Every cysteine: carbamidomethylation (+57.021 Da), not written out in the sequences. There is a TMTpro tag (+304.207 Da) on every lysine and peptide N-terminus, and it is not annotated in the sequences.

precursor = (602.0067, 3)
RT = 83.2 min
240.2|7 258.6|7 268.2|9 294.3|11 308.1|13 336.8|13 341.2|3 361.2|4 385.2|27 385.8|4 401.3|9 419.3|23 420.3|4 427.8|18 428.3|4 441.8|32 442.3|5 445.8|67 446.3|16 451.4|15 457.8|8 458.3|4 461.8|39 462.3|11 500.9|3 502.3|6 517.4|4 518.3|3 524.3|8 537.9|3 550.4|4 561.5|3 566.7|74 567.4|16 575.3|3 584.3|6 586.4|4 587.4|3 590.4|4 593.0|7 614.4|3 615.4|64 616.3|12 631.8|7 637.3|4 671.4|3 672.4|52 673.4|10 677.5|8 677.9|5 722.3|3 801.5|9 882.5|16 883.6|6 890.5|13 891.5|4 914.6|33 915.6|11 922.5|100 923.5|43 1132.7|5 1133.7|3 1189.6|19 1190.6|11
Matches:
#1 NPVGPLPSTIYWR, secure, 99%
Explained intensity: 63%
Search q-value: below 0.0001
Protein: Uncharacterized protein (KY5_4508, A0A291QDD8)
Location: 6-18
Neutral mass: 1802.998 Da
Order taken from the database: P2-V3, P7-T9, W12-R13
Peak labels: 361.2 y(2), 524.3 y(3), 637.3 y(4), 922.5 y(7), 461.8 y(7)(2+), 1132.7 y(9), 566.7 y(9)(2+), 1189.6 y(10), 419.3 b(1), 615.4 b(3), 308.1 b(3)(2+), 672.4 b(4), 336.8 b(4)(2+), 385.2 b(5)(2+), 882.5 b(6), 441.8 b(6)(2+), 584.3 b(9)(2+), 722.3 b(11)(2+), 575.3 b(9)-H2O(2+), 631.8 b(10)-H2O(2+), 420.3 b(1) 13C, 616.3 b(3) 13C, 673.4 b(4) 13C, 883.6 b(6) 13C, 923.5 y(7) 13C, 1133.7 y(9) 13C, 1190.6 y(10) 13C

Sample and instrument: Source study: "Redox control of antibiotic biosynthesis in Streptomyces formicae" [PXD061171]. Organism(s): Streptomyces formicae. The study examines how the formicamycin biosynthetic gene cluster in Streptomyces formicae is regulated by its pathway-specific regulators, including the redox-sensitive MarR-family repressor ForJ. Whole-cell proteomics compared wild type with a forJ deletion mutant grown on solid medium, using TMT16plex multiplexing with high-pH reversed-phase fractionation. The protein sample was treated with trypsin for digestion. MS2 spectra: CID, acquired on Orbitrap Eclipse. MS2 resolution: low (0.5 m/z tolerance).